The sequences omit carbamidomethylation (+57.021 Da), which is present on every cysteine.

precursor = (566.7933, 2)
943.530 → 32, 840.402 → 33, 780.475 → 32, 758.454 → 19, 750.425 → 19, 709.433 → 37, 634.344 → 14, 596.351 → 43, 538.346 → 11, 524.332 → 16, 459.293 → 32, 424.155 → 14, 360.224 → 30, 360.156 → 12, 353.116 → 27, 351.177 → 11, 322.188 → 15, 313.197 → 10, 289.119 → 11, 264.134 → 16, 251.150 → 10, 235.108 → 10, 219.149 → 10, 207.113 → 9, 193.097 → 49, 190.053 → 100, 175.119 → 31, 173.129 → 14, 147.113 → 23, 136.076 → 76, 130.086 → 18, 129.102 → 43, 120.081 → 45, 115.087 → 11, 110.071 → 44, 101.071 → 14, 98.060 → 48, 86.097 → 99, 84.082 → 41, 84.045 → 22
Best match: (ac)-M(ox)YALHVNVK
ID confidence: 99%
Modified residues: acetylation on the N-terminus and oxidation on M1
Chemical formula: C51H81N13O14S
Neutral mass: 1131.572 Da
Order not fixed by the main ion series: N7-V8
Identified fragments:
mz,ion
147.113,y1
360.224,y3
459.293,y4
596.351,y5
709.433,y6
780.475,y7
943.530,y8
190.053,b1
353.116,b2
424.155,b3
129.102,y1-H2O
130.086,y1-NH3
289.119,b2-CH4SO
360.156,b3-CH4SO
207.113,YA-CO internal
235.108,YA internal
251.150,LH internal
322.188,ALH internal
351.177,HVN internal
84.082,imm(K-NH3)
86.097,imm(L/I)
110.071,imm(H)
136.076,imm(Y)

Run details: Sampled organism(s): Schistosoma mansoni. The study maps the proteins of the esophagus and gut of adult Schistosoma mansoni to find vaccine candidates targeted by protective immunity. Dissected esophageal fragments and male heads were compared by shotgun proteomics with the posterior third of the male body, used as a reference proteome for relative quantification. Experimental condition: material: esophageal fragment; time: adult, 45 days after mouse infection. The protein sample was treated with trypsin for digestion.